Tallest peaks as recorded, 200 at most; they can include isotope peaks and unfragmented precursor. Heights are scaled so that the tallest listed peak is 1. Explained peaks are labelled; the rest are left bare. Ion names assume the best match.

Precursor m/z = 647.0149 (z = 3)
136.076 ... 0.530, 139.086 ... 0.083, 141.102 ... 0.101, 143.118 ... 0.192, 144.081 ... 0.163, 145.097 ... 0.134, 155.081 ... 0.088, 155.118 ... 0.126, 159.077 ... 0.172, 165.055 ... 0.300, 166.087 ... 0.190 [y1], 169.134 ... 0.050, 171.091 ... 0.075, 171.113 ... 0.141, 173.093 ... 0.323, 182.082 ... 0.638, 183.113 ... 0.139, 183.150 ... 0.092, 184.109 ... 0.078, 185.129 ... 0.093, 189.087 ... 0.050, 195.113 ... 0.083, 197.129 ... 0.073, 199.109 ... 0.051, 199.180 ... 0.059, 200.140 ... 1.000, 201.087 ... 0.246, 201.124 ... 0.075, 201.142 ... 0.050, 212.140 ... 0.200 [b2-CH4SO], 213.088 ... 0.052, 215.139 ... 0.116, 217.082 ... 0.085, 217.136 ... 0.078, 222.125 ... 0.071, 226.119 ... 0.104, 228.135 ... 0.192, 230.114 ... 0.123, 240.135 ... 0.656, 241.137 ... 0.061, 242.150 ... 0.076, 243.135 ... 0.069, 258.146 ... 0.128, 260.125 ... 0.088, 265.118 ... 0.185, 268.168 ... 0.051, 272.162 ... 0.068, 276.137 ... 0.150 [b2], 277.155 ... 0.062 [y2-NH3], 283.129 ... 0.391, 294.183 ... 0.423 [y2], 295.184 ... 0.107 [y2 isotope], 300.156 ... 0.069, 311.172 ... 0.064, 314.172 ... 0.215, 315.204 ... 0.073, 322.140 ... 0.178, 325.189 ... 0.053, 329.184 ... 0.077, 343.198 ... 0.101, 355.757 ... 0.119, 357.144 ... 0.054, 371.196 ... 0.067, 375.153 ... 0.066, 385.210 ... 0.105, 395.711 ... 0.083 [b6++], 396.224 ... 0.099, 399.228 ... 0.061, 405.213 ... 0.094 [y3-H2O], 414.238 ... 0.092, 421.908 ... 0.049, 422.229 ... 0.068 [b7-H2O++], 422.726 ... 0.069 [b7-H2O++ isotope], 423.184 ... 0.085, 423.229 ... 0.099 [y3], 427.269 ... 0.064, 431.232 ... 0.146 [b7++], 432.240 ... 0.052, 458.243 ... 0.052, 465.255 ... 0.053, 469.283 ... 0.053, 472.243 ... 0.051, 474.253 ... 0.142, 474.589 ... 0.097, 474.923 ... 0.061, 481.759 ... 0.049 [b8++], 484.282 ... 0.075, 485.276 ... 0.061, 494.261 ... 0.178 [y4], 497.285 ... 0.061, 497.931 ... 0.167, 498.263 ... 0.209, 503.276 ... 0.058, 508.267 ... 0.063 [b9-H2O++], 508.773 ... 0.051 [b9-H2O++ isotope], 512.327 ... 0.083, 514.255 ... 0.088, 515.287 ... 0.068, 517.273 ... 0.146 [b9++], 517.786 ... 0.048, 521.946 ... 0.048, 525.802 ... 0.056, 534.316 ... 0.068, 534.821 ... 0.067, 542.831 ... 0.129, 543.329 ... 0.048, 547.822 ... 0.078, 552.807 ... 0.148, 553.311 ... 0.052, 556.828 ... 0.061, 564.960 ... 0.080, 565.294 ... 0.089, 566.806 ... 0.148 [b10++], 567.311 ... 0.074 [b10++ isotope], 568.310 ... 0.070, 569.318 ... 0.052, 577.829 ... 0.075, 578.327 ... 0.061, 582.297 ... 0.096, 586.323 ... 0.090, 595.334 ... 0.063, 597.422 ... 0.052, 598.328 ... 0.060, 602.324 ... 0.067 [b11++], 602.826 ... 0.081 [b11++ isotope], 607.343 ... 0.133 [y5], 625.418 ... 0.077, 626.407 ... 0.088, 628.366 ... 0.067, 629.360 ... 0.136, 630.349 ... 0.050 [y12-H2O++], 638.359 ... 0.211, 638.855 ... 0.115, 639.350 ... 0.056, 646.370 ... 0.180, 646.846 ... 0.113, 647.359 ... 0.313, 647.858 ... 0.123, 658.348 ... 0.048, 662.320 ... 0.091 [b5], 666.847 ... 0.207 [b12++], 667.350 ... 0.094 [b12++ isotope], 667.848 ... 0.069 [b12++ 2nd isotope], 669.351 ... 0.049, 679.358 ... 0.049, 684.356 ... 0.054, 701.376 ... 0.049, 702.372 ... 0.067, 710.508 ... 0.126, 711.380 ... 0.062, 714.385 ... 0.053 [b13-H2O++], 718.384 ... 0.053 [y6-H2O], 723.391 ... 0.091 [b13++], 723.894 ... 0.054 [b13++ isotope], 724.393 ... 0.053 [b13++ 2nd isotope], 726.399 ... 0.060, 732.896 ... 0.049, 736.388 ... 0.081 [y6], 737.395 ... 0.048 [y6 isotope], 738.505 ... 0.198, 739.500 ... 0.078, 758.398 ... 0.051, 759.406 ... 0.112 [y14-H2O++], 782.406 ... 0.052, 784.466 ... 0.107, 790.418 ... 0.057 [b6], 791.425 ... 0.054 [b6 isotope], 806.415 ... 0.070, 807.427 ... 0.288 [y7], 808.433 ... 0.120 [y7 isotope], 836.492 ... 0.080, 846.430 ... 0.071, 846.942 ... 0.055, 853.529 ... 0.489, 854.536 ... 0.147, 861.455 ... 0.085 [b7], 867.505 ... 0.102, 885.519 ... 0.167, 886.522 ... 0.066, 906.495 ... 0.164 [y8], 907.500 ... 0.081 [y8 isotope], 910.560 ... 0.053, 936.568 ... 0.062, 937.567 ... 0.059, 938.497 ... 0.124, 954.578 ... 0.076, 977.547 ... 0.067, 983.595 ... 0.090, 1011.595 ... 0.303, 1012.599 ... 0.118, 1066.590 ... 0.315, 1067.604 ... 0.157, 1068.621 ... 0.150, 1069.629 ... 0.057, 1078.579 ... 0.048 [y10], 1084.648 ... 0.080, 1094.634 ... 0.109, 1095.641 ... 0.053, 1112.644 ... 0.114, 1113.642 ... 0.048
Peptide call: M[+15.9949]KKEEKATAVAELAEKF
Chance of being right: 99%
Monoisotopic mass: 1938.0132 Da; Intensity explained: 20%; Protein: Multifunctional fusion protein (rplJL, A0A0K2G9H7); Position in protein: 1-17; Organism: Nitrospira moscoviensis; Neutral mass: 1938.023 Da; Residues whose order the peaks leave open: M1-K2, K3-E5

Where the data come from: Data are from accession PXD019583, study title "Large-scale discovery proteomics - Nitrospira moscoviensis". Taxon: Nitrospira moscoviensis. Proteolytic enzyme: chymotrypsin. Instrument = Q Exactive.